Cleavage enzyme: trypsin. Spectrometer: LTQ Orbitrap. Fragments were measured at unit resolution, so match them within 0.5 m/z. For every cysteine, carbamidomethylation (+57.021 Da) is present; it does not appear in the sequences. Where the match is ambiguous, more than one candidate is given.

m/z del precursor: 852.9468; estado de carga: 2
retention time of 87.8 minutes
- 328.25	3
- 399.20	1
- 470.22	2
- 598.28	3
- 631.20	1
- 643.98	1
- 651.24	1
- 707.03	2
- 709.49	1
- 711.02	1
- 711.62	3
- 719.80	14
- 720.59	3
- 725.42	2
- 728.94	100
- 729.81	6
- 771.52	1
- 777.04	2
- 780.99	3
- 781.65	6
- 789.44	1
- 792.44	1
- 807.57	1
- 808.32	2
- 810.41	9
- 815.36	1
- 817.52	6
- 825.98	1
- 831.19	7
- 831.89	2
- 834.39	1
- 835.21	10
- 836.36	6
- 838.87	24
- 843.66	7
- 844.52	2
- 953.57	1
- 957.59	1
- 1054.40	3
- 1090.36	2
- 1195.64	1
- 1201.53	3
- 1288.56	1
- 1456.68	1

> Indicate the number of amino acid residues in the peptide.
It contains 15 residues.

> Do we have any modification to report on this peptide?
Yes, it has a heavy SILAC label on R15.

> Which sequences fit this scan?
FTPGTFTNQIQAAFR[Label:13C(6)] (almost certain)

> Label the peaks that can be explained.
  399.20 y3
  470.22 y4
  598.28 y5
  711.62 y6
  719.80 y13-18^2+
  728.94 y13^2+
  1054.40 y9
  1090.36 b10-17
  1201.53 y10